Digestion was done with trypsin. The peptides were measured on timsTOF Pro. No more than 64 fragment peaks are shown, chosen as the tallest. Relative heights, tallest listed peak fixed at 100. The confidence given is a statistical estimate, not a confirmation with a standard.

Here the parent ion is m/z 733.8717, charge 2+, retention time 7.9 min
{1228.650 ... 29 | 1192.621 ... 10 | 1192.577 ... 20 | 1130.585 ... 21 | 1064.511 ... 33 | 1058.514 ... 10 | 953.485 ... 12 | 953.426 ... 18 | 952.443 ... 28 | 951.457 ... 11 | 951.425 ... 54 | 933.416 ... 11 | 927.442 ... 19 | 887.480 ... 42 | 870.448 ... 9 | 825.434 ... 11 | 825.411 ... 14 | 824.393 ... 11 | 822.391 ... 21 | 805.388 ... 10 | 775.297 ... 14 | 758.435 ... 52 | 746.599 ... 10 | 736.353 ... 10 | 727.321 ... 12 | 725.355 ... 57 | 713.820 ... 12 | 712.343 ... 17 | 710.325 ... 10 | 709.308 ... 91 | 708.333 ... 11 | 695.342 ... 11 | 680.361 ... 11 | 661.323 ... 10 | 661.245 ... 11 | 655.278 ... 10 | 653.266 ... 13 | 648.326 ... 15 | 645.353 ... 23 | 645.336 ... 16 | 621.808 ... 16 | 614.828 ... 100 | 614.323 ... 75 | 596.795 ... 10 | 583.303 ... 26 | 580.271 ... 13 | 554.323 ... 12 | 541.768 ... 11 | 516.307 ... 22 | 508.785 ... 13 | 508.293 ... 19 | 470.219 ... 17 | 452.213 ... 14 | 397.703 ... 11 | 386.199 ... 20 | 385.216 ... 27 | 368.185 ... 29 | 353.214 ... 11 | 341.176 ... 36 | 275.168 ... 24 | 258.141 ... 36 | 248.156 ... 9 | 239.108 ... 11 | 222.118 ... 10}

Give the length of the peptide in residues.
Number of residues: 12.

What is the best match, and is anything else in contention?
(pyro)-QQPDKELEIQQK (prob. 99%)

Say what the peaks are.
y2-NH3 258.141, y2 275.168, y3-H2O 385.216, y3-NH3 386.199, int. PDKE 470.219, y8^2+ 508.293, y4 516.307, b5 580.271, int. PDKEL 583.303, b10^2+ 596.795, y10^2+ 614.323, y10^2+ iso1 614.828, y5 645.353, b6 709.308, int. PDKELE 712.343, prec-NH3^2+ 725.355, y6 758.435, b7-NH3 805.388, b7 822.391, y7-NH3 870.448, y7 887.480, b8-H2O 933.416, b8 951.457, b9 1064.511, y9 1130.585, b10 1192.577

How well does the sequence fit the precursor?
m/z calculated: 733.8779. Resulting error: -8.5 ppm.

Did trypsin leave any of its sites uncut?
The chain stayed uncut after K5, which makes 1.

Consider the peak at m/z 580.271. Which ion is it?
m/z 580.271 is due to b5, that is, the first 5 residues (QQPDK), charge 1+.

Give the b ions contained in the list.
b5, b6, b7, b8, b9 and b10.